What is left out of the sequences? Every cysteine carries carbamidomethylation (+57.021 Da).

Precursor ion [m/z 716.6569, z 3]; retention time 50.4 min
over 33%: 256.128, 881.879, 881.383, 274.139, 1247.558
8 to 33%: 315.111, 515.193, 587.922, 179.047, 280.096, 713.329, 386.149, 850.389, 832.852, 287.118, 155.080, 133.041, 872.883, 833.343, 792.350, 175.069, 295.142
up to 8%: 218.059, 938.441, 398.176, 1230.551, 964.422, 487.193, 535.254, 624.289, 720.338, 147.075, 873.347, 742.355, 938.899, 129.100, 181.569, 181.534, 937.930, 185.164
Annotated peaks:
133.041	immonium C(cam)
147.075	a2
155.080	int PG
175.069	b2
179.047	y1
218.059	int GC
256.128	b3-H2O
274.139	b3
280.096	y2
315.111	int PGC
386.149	int PGCA
515.193	int PGCAE
624.289	y10 2+
713.329	y6
832.852	y14 2+
850.389	y7
881.383	y15 2+
881.879	y15 2+ 13C
937.930	y16 2+
964.422	y8
1230.551	y10-NH3
1247.558	y10
Putative peptide: SSVLPGCAEPWNHGKTFTC
Chance of being right: 0.99
Modifications: only the fixed ones
Formula: C93H138N26O29S2
Monoisotopic mass: 2146.9564 Da
Precursor error: -3.5 ppm
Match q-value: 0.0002
Protein match: Immunoglobulin heavy constant alpha 1 (IGHA1, P01876)
Organism: Homo sapiens
Residues whose order the peaks leave open: G6-E9, P10-W11, G14-F17

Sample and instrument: Sample organism: Homo sapiens. No protease step here; the peptides were measured undigested. The measurements used Orbitrap Eclipse as the mass spectrometer and HCD for fragmentation.